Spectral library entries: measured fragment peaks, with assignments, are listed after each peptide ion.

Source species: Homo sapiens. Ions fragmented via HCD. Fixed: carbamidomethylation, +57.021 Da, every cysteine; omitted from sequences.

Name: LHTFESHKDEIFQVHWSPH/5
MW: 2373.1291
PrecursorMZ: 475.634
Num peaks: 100
110.0716 100 immonium H
120.0810 60 immonium F
127.0866 9
129.1024 15
130.0651 6
130.0859 5
147.1128 8
156.0768 59 y1
159.0912 7 immonium W
165.1025 9
166.0610 19
169.1333 6
178.1338 9
180.1020 14
197.1283 6
199.1077 11
215.1386 6
217.1368 5
221.1285 27 internal TF-CO
223.1556 17 a2
225.0989 10 internal SH
227.1025 13
233.1642 6
234.1236 21
235.1194 17 y2-H2O
236.1389 7
237.1348 8 internal VH
239.1136 10 internal HT
245.1319 6
249.1230 9 internal TF
251.1503 70 b2
253.1296 39 y2
259.1073 8
261.1260 10
276.1338 23 internal FQ
276.1660 19
324.1461 7 internal HW
332.1538 23 y5++
340.1556 13
341.6786 6
348.1653 6
352.1981 12 b3
381.6873 11 y6++
393.5249 13
399.5292 13
411.1768 6 internal HWS
425.2142 10
431.2175 17
436.7123 12 y7-H2O++
437.2160 37
437.4634 8
437.7124 18
445.7159 7 y7++
453.2142 11
453.4181 6
468.9266 7
472.2305 10 parent-NH3^5
481.2530 7 b4-H2O
499.2635 5 b4
501.7318 6
508.2410 11
510.2434 10 y8-H2O++
512.2601 8 internal FQVH
519.2517 56 y8++
526.2414 30 y4
530.2587 10
547.2388 8
553.9410 9 y13+++
561.5193 10
561.7652 10
566.0210 14
566.2668 11
570.2990 9
575.7921 8 y9++
577.2789 12
582.9496 11 y14+++
583.2846 13 y14+++ isotope
589.7849 6
594.7760 6
598.3451 5
598.8579 13
603.7802 12 b10-H2O++
612.7867 17 b10++
619.9617 7
625.9684 8 y15+++
628.3069 10 b5
654.3647 7
663.2827 21
664.3034 11
669.3216 6 b11++
675.3199 9
690.3563 20
697.8297 7 y11++
706.3500 6
707.3522 8
710.3836 9
761.8752 6 y12++
762.3693 22 y6
785.3680 5
974.4186 9
Posterior probability: 99%

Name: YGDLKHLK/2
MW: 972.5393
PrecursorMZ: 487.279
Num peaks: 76
110.0721 7 immonium H
119.0499 9
129.1029 35 y1-H2O
130.0869 17 y1-NH3
136.0763 100 immonium Y
147.0449 2
147.1135 20 y1
148.0763 8
175.1202 2
178.1350 2
193.0978 8 a2
197.1664 2
199.1815 1
201.1236 3
204.0669 1
213.9941 2
221.0928 13 b2
223.1563 8 internal HL-CO
231.1250 40
242.1871 8 y2-H2O
251.1512 31 internal HL
260.1978 13 y2
264.1347 3
266.1626 2 internal KH
269.1619 9
279.1470 1
310.7171 3
319.7223 9 y5++
336.1202 33 b3
361.2358 10
362.2218 1
371.0008 2
377.2359 4 y6++
379.2467 13 y3-H2O
396.7411 4 y7-H2O++
397.2578 33 y3
400.2295 2
404.1851 2
405.7471 14 y7++
407.2412 3
414.2282 2 b7++
421.2101 8 a4
449.2048 3 b4
455.9713 2
469.7594 1
475.3073 2
476.2625 7
478.2721 4 parent-H2O++
492.3318 6 internal LKHL
507.3451 3 y4-H2O
510.3443 2
525.3531 11 y4
533.2852 18
551.2973 2
559.2919 1 b5-H2O
577.2990 2 b5
607.3611 6
620.4304 2
636.3851 3
638.4376 18 y5
646.3663 3
664.3805 16
670.3679 1
682.3900 3
696.3491 24 b6-H2O
699.3527 1
714.3568 2 b6
735.4611 2 y6-H2O
753.4644 11 y6
782.4269 1
792.4756 3 y7-H2O
799.4547 3 a7
809.4374 3 b7-H2O
810.4883 28 y7
827.4432 11 b7
845.4554 5
Posterior probability: 99%